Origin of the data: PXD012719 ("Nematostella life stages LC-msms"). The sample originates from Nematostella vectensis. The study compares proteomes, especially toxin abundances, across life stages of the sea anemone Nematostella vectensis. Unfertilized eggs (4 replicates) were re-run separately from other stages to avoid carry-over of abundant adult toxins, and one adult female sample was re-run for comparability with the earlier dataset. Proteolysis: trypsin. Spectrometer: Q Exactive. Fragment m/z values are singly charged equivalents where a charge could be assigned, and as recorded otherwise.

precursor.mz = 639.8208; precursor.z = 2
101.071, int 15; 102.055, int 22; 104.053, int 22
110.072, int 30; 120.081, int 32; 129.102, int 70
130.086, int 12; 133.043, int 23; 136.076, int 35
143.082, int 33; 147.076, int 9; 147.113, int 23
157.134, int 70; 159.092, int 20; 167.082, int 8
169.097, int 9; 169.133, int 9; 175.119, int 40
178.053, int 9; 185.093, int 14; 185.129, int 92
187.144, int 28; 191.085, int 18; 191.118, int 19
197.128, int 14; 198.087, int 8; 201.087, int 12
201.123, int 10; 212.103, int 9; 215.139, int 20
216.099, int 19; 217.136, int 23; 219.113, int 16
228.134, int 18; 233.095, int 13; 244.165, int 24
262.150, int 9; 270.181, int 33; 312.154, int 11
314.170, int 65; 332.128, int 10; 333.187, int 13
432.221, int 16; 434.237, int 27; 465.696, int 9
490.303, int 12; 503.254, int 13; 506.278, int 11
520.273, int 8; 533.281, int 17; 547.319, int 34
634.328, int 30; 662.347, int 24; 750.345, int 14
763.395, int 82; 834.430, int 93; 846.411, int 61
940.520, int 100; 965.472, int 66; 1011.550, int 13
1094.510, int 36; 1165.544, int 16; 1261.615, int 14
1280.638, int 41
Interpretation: LAEMATDLTASR
P(correct): 0.99
Runners-up: nothing close
Molecular formula: C52H91N15O20S | Theoretical neutral mass: 1277.6286 Da | Bond coverage: 11 of 11 | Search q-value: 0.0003 | Order not shown by the fragments: none
Fragment assignments: 102.055: E immonium, 104.053: M immonium, 157.134: a2, 175.119: y1, 185.129: b2, 262.150: y2, 314.170: b3, 332.128: AEM internal, 333.187: y3, 434.237: y4, 547.319: y5, 662.347: y6, 763.395: y7, 834.430: y8, 965.472: y9, 1094.510: y10, 1165.544: y11